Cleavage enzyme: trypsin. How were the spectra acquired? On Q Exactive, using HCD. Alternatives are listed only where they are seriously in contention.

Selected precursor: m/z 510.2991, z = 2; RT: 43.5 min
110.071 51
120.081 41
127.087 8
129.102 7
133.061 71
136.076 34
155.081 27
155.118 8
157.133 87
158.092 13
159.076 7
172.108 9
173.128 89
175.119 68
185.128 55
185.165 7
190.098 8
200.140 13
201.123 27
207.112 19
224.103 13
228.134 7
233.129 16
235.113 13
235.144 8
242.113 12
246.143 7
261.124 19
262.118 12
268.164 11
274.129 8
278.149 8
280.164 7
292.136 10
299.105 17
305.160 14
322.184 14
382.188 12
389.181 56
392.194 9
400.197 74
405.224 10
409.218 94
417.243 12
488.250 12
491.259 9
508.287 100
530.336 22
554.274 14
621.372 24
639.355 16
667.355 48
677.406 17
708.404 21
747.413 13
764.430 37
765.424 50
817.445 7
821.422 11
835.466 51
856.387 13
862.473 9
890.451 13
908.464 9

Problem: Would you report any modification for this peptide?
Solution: No, nothing to report.

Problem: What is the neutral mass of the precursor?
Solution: 1018.584 Da, where the mass equals 2 times (m/z − 1.00728).

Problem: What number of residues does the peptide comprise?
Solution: 9 amino acid residues.

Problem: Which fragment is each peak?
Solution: {"120.08": "immonium F", "157.13": "a2+", "158.09": "y1-NH3+", "175.12": "y1+", "185.13": "b2+", "417.24": "y3+", "764.43": "y6+", "835.47": "y7+"}

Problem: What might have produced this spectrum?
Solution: ALASFIIER
Confidence: 99%